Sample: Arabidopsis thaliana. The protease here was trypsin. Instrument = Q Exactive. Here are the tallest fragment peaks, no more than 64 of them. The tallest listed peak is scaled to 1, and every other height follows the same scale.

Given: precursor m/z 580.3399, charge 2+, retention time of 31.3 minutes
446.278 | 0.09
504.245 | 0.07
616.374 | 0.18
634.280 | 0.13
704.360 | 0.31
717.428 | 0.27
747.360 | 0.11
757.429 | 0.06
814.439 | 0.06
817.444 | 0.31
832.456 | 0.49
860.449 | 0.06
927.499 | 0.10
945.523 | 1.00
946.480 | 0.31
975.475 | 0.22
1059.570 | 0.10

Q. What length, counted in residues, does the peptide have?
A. Peptide length = 11 residues.

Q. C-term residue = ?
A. That is arginine (R).

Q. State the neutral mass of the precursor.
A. 1158.665 Da, calculated as (m/z − 1.00728) × 2.

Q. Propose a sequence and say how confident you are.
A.
* TLLDTGIISAR, probability 0.98

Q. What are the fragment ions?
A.
446.278: y4
616.374: y6
717.428: y7
814.439: y8-H2O
832.456: y8
945.523: y9